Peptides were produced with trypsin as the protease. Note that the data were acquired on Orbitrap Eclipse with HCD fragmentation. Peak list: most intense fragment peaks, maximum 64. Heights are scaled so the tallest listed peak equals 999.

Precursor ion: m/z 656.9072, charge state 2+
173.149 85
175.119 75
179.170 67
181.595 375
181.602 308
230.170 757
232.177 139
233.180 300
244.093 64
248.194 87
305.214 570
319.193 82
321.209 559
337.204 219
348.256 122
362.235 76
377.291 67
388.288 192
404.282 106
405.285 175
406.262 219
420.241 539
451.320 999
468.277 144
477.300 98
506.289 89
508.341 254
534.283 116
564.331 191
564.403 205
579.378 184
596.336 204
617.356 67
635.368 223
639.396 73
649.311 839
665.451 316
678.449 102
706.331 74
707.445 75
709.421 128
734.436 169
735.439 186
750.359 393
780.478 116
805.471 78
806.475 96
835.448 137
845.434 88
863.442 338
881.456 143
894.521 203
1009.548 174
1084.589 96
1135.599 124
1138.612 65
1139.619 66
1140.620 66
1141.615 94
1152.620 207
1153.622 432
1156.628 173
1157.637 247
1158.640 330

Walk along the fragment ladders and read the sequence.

For precursor m/z 656.9072 and charge 2+: neutral mass 1311.800 Da.

From the C-terminus, the y series, with water plus one proton (19.018) as its origin:
y1 451.320: +432.302 = K(+304.21)
y2 508.341: +57.021 = G
y3 579.378: +71.037 = A
y4 678.449: +99.071 = V
Subtract the last y ion from the whole peptide (MH+): 634.36 = an open gap

Starting from a proton (1.007), the b series reads from the N-terminus:
b1 406.262: +405.255 = T with the terminal +304.21
b2 477.300: +71.038 = A
b3 564.331: +87.031 = S
b4 635.368: +71.037 = A
b5 734.436: +99.068 = V
b6 805.471: +71.035 = A
Interval from the last b ion to the full peptide (MH+ less H2O): 489.33 = perhaps G + K(+304.21) (order unknown)

The matched sequence, [TMTpro]-TASAVAGK[TMTpro], has a theoretical mass of 1311.801 Da.

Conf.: secure, 99%
Identified fragments:
ion	m/z
intact tag	305.214
b1	406.262
y1	451.320
b2	477.300
y2	508.341
b3	564.331
y3	579.378
b4-H2O	617.356
b4	635.368
y4	678.449
b5	734.436
b6	805.471